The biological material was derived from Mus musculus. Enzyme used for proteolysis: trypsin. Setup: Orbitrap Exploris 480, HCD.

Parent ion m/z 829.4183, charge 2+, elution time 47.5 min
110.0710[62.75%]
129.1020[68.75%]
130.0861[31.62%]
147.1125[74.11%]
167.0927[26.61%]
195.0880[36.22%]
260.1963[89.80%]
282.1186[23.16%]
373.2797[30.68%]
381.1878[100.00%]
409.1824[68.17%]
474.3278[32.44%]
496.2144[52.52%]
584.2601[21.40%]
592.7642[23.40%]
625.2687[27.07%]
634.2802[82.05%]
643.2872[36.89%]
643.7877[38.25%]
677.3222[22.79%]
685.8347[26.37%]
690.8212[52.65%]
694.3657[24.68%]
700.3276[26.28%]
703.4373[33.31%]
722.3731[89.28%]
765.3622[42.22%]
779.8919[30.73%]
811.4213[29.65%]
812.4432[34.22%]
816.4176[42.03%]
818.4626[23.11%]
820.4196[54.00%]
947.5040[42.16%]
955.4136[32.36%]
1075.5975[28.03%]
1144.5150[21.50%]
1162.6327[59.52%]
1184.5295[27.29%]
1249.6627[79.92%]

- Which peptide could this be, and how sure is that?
  VDGHSSKEDTQTLLK 99%

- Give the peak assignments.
  imm(H) (110.0710), y1-H2O (129.1020), y1-NH3 (130.0861), y1 (147.1125), internal GH-CO (167.0927), internal GH (195.0880), y2 (260.1963), internal GHS (282.1186), y3 (373.2797), a4 (381.1878), b4 (409.1824), y4 (474.3278), b5 (496.2144), b11(2+) (592.7642), b12-H2O(2+) (634.2802), b12(2+) (643.2872), b12(2+)+i (643.7877), b13-H2O(2+) (690.8212), y6 (703.4373), y13(2+) (722.3731), y14(2+) (779.8919), y7 (818.4626), parent-H2O(2+) (820.4196), y8 (947.5040), b9 (955.4136), y9 (1075.5975), y10 (1162.6327), b11 (1184.5295), y11 (1249.6627)

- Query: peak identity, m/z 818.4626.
  m/z 818.4626: y7, the last 7 residues (DTQTLLK), charge 1+.

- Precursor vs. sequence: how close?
  theoretical_mz=829.4232; error=-5.9 ppm.

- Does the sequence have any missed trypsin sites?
  Yes, 1; the enzyme did not cut after K7.